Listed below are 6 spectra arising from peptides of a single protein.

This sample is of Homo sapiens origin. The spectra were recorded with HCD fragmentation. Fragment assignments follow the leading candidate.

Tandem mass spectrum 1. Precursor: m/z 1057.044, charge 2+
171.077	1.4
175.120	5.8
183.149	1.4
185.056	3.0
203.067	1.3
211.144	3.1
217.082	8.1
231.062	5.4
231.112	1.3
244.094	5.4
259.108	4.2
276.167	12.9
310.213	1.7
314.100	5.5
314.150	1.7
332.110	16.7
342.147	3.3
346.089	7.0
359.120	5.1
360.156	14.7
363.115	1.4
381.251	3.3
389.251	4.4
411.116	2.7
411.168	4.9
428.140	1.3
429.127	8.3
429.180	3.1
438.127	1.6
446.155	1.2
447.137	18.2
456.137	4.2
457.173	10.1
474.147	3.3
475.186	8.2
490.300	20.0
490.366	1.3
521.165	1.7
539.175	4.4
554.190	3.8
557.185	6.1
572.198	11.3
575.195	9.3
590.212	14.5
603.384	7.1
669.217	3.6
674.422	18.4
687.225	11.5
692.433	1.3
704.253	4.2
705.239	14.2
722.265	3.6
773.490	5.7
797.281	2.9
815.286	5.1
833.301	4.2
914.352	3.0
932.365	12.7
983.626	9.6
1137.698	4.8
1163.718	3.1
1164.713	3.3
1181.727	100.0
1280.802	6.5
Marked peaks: [(175.12, "y1+"), (183.15, "internal PL-CO"), (203.07, "internal DD-CO"), (211.14, "internal PL"), (217.08, "internal TD"), (231.06, "internal DD"), (231.11, "a2+"), (244.09, "internal DQ"), (259.11, "b2+"), (276.17, "y2+"), (310.21, "internal PLV"), (314.10, "internal TDD-H2O"), (332.11, "internal TDD"), (342.15, "b3-H2O+"), (346.09, "internal DDD"), (359.12, "internal DDQ"), (360.16, "b3+"), (381.25, "internal PLVA"), (389.25, "y3+"), (447.14, "internal TDDD"), (457.17, "b4-H2O+"), (474.15, "internal DDDQ"), (475.19, "b4+"), (490.30, "y4+"), (572.20, "b5-H2O+"), (590.21, "b5+"), (603.38, "y5+"), (674.42, "y6+"), (687.23, "b6-H2O+"), (705.24, "b6+"), (773.49, "y7+"), (815.29, "b7-H2O+"), (833.30, "b7+"), (914.35, "b8-H2O+"), (932.37, "b8+"), (983.63, "y9+"), (1163.72, "y11-H2O+"), (1164.71, "y11-H2O+ iso1"), (1181.73, "y11+"), (1280.80, "y12+")]
Rank 1: [Gln->pyro-Glu]-QFTDDDQVPTPLVAITITR, 0.99

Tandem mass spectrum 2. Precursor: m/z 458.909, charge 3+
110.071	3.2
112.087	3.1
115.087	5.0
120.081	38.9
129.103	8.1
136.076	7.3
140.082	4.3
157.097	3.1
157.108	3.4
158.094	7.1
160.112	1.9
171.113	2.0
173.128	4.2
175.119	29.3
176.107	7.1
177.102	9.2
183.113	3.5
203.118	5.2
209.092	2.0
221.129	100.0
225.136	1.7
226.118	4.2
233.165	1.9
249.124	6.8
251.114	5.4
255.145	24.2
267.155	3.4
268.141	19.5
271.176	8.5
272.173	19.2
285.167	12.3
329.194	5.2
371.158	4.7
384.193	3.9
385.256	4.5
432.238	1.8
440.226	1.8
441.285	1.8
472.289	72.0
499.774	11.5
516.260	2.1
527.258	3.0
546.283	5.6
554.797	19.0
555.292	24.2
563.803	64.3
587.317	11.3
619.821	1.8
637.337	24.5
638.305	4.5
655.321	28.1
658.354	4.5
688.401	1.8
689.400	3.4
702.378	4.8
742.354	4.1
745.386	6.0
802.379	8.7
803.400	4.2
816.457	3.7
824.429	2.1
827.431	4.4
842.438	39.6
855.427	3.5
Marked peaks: [(112.09, "R-NH3 immonium"), (120.08, "F immonium"), (157.11, "y1-H2O+"), (158.09, "y1-NH3+"), (175.12, "y1+"), (221.13, "a2+"), (249.12, "b2+"), (255.15, "y2-NH3+"), (272.17, "y2+"), (285.17, "internal QR"), (371.16, "internal PSAD"), (385.26, "y3+"), (432.24, "internal FQR"), (472.29, "y4+"), (499.77, "y9++"), (516.26, "b4-NH3+"), (554.80, "y10-H2O++"), (555.29, "y10-NH3++"), (563.80, "y10++"), (587.32, "y5+"), (637.34, "y11++"), (658.35, "y6+"), (745.39, "y7+"), (824.43, "y8-H2O+"), (842.44, "y8+")]
Rank 1: TFQRPSADSLPR, 0.99

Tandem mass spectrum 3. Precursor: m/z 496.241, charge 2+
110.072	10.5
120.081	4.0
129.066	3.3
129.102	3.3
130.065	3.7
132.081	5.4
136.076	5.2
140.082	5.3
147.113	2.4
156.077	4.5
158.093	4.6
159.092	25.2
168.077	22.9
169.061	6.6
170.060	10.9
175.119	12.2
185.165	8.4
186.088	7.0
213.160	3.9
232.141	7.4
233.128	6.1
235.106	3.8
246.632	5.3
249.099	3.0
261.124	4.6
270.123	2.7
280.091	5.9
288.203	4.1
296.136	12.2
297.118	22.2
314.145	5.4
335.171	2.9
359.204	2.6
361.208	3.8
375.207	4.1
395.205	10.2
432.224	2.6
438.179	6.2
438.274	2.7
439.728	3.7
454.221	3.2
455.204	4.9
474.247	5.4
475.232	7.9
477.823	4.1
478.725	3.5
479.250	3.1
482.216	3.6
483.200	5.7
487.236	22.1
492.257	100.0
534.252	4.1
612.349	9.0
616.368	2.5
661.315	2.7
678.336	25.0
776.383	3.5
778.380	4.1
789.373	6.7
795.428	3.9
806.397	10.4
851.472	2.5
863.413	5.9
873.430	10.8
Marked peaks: [(136.08, "Y immonium"), (158.09, "a2+"), (159.09, "W immonium"), (168.08, "b2-H2O+"), (169.06, "b2-NH3+"), (175.12, "y1+"), (186.09, "b2+"), (232.14, "y2+"), (233.13, "internal PY-CO"), (246.63, "y4++"), (261.12, "internal PY"), (296.14, "b3-H2O+"), (297.12, "b3-NH3+"), (314.15, "b3+"), (395.21, "y3+"), (474.25, "y4-H2O+"), (475.23, "y4-NH3+"), (482.22, "b4-H2O+"), (483.20, "b4-NH3+"), (487.24, "p-H2O++"), (492.26, "y4+"), (661.32, "y5-NH3+"), (678.34, "y5+"), (789.37, "y6-NH3+"), (806.40, "y6+"), (863.41, "y7+")]
Rank 1: QGQWPYGR, 0.99

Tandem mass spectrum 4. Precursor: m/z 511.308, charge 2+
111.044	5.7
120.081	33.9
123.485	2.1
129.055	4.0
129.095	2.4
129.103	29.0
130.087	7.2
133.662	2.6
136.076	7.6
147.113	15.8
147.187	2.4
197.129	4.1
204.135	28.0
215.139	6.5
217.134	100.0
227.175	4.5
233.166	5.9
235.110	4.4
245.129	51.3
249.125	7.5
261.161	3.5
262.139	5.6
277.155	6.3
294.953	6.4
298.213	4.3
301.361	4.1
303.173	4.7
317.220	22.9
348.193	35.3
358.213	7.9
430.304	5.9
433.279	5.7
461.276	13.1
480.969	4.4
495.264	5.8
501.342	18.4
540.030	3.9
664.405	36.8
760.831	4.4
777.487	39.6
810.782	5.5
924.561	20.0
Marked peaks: [(120.08, "F immonium"), (129.10, "y1-H2O+"), (130.09, "y1-NH3+"), (136.08, "Y immonium"), (147.11, "y1+"), (204.14, "y2+"), (217.13, "a2+"), (227.18, "internal LL"), (233.17, "internal FL-CO"), (235.11, "internal YA"), (245.13, "b2+"), (261.16, "internal FL"), (277.16, "internal LY"), (298.21, "internal ALL"), (317.22, "y3+"), (348.19, "internal LYA"), (358.21, "b3+"), (430.30, "y4+"), (461.28, "internal LYAL"), (495.26, "internal FLYA"), (501.34, "y5+"), (664.41, "y6+"), (777.49, "y7+"), (924.56, "y8+")]
Rank 1: PFLYALLGK, 0.99

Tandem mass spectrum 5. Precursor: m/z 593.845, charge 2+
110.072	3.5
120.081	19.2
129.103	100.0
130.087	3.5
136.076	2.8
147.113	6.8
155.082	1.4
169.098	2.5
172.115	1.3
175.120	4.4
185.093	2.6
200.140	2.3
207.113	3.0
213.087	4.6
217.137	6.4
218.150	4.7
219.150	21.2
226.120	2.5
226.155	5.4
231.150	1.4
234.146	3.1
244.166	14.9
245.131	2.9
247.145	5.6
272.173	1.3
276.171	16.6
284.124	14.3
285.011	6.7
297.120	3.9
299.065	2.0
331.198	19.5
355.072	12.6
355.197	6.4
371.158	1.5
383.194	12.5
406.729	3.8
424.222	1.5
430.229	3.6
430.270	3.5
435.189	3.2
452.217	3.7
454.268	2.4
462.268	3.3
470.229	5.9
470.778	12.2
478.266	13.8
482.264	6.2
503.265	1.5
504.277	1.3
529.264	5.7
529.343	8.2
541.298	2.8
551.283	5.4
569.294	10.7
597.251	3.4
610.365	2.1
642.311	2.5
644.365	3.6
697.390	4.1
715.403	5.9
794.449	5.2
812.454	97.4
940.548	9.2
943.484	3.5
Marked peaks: [(120.08, "F immonium"), (129.10, "y1-H2O+"), (130.09, "y1-NH3+"), (147.11, "y1+"), (169.10, "internal PA"), (185.09, "internal SP"), (219.15, "a2+"), (226.16, "y2-H2O+"), (244.17, "y2+"), (247.15, "b2+"), (276.17, "internal FK"), (284.12, "internal PAD"), (331.20, "y3+"), (383.19, "internal PADV"), (406.73, "y8++"), (430.27, "y4+"), (462.27, "y9-NH3++"), (470.78, "y9++"), (482.26, "internal PADVV"), (569.29, "internal PADVVS"), (644.37, "y6+"), (697.39, "y7-H2O+"), (715.40, "y7+"), (794.45, "y8-H2O+"), (812.45, "y8+"), (940.55, "y9+")]
Rank 1: VFKPADVVSPK, 0.99

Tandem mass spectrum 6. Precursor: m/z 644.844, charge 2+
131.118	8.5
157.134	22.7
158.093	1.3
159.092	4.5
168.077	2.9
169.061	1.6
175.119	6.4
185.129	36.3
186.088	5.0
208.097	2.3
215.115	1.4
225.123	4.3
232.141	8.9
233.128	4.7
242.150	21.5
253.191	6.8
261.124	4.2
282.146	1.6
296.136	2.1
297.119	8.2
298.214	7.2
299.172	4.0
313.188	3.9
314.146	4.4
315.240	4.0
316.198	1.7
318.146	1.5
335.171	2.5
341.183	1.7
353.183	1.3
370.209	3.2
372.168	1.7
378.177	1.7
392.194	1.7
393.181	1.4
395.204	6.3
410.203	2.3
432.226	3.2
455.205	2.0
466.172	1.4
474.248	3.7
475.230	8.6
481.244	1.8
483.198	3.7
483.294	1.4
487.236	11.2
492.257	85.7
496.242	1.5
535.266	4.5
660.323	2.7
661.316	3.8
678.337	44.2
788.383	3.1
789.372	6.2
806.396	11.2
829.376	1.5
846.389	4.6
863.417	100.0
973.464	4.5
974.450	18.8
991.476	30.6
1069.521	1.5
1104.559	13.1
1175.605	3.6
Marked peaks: [(157.13, "a2+"), (158.09, "y1-NH3+"), (159.09, "W immonium"), (175.12, "y1+"), (185.13, "b2+"), (186.09, "internal QG"), (215.12, "y2-NH3+"), (232.14, "y2+"), (233.13, "internal PY-CO"), (242.15, "internal LQ"), (261.12, "internal PY"), (298.21, "b3+"), (299.17, "internal LQG"), (313.19, "internal ALQ"), (314.15, "internal QGQ"), (318.15, "internal PYG"), (370.21, "internal ALQG"), (372.17, "internal GQW"), (378.18, "y3-NH3+"), (395.20, "y3+"), (474.25, "y4-H2O+"), (475.23, "y4-NH3+"), (483.29, "b5+"), (492.26, "y4+"), (496.24, "y8++"), (661.32, "y5-NH3+"), (678.34, "y5+"), (789.37, "y6-NH3+"), (806.40, "y6+"), (846.39, "y7-NH3+"), (863.42, "y7+"), (974.45, "y8-NH3+"), (991.48, "y8+"), (1104.56, "y9+"), (1175.61, "y10+")]
Rank 1: LALQGQWPYGR, 0.99

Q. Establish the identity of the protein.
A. C3a anaphylatoxin chemotactic receptor (C3AR1, Q16581).

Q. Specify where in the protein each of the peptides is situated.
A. LALQGQWPYGR (82-92), QGQWPYGR (85-92), TFQRPSADSLPR (233-244), VFKPADVVSPK (258-268), QFTDDDQVPTPLVAITITR (322-340), PFLYALLGK (432-440).

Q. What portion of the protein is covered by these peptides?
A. 13%, that is 62 of 482 residues.